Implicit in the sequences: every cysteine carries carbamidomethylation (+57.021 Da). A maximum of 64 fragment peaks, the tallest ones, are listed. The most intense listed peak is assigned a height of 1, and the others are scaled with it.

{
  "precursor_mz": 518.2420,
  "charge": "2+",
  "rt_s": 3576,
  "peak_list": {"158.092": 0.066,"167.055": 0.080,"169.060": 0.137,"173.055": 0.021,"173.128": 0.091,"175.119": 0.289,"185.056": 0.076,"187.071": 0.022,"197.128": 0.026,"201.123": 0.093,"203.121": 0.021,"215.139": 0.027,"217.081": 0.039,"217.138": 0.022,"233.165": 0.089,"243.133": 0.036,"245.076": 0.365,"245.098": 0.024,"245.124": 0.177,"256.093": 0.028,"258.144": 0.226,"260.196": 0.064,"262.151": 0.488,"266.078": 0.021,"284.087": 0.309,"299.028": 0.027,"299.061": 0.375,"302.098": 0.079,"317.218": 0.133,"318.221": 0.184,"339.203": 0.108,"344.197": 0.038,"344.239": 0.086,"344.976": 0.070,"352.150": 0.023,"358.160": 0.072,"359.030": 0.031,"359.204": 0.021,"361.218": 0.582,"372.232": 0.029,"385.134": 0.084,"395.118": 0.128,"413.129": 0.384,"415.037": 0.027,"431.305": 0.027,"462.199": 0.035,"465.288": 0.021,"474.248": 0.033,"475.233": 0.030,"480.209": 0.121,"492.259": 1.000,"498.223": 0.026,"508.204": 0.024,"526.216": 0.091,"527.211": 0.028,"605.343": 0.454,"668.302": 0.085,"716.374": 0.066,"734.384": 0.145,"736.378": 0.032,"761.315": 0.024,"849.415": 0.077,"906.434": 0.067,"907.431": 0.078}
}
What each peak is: 175.119 y(1), 262.151 y(2), 361.218 y(3), 492.259 y(4), 605.343 y(5), 734.384 y(6), 849.415 y(7), 906.434 y(8), 187.071 b(2), 302.098 b(3), 158.092 y(1)-NH3, 245.124 y(2)-NH3, 474.248 y(4)-H2O, 475.233 y(4)-NH3, 716.374 y(6)-H2O, 169.060 b(2)-H2O, 284.087 b(3)-H2O, 413.129 b(4)-H2O, 526.216 b(5)-H2O, 173.055 internal GD, 215.139 internal EL-CO, 217.081 internal DE-CO, 243.133 internal EL, 245.076 internal DE, 344.197 internal LMV, 358.160 internal DEL
Hits:
#1 EGDELMVSR (confidence 0.99)
Precursor mass error: -0.8 ppm; Share of listed intensity explained: 65%; Cleavages seen: 8 of 8; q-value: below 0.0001; Order taken from the database: none

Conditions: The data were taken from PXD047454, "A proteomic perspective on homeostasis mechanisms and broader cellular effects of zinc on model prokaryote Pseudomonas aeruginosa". The biological source of the sample is Pseudomonas aeruginosa PAO1. Sample details: material: cells; medium: M9 minimal medium; time: 16 h (mid-log phase). The protein sample was treated with trypsin for digestion. Which instrument? Q Exactive.